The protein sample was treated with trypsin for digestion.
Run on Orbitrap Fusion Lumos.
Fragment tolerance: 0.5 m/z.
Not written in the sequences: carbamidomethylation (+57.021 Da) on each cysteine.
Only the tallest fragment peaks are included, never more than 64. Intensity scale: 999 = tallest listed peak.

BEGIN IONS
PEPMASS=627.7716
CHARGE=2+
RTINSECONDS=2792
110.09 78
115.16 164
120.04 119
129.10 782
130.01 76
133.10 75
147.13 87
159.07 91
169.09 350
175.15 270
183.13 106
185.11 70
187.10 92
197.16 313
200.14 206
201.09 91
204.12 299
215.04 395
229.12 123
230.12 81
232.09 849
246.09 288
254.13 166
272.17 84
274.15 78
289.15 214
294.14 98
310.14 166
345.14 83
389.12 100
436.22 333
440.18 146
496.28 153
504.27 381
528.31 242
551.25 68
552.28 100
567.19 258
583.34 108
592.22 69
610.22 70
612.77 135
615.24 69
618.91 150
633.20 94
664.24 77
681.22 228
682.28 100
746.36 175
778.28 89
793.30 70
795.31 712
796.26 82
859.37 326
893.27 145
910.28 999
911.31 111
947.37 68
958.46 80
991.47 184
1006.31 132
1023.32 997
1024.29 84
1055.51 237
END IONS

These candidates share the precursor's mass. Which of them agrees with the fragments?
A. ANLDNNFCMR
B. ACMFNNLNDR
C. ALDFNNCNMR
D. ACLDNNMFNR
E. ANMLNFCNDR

D fits best.

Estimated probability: 99%
Annotation: 175.15 y1, 289.15 y2, 436.22 y3, 567.19 y4, 681.22 y5, 795.31 y6, 910.28 y7, 1023.32 y8, 592.22 y9^2+, 232.09 b2, 345.14 b3, 272.17 y2-17, 664.24 y5-17, 778.28 y6-17, 893.27 y7-17, 1006.31 y8-17, 204.12 a2, 618.91 p-18^2+, 120.04 F immonium, 682.28 y5 isotope, 796.26 y6 isotope, 911.31 y7 isotope, 1024.29 y8 isotope